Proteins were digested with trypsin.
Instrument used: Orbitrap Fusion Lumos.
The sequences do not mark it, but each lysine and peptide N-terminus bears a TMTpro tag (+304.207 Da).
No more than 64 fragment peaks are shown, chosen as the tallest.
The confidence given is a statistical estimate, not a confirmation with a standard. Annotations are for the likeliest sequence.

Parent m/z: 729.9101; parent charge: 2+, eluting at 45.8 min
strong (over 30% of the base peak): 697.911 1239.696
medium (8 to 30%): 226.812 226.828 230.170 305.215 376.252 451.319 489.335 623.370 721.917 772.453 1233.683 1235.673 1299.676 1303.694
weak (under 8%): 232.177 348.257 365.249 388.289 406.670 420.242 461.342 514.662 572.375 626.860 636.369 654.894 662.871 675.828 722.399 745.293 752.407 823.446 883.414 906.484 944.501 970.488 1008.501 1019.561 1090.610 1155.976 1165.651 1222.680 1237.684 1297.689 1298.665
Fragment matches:
mz,ion
305.215,cleaved tag
348.257,a1
376.252,b1
451.319,y1
461.342,a2
489.335,b2
572.375,b3-CH4SO
623.370,y3
636.369,b3
697.911,p-CH4SO²⁺
752.407,y4
772.453,b5-CH4SO
823.446,y5
906.484,y6-CH4SO
944.501,b7-CH4SO
970.488,y6
1008.501,b7
Ranking:
1) ALM(ox)AEGDK (99%)
Mods: oxidation on M3
Elemental formula: C50[13C]14H109N11[15N]4O20S
Theoretical neutral mass: 1457.8045 Da
Error: +0.8 ppm
Backbone bonds with an ion: 6 of 7
Measured neutral mass: 1457.806 Da
Order not fixed by the main ion series: G6-D7